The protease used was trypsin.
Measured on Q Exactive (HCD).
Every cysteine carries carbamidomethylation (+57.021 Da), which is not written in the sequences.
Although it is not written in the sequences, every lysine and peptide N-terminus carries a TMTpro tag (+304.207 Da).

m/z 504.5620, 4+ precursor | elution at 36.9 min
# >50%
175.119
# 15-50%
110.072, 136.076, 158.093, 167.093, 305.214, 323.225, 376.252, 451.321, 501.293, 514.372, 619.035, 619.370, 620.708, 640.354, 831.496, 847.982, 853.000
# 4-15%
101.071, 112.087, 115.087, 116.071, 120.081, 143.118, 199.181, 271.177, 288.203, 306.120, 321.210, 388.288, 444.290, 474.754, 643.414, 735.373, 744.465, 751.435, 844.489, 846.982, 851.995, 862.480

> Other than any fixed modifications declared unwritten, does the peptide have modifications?
No, none.

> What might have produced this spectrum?
RYQKSTELLIR (prob. 99%)

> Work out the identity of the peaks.
175.119 -> y1, 288.203 -> y2, 514.372 -> y4, 643.414 -> y5, 744.465 -> y6, 831.496 -> y7, 751.435 -> b7(2+), 501.293 -> b7(3+), 158.093 -> y1-NH3, 271.177 -> y2-NH3, 101.071 -> Q immonium, 112.087 -> R-NH3 immonium, 136.076 -> Y immonium, 305.214 -> intact tag

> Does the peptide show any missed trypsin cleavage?
n = 2; after R1 and K4.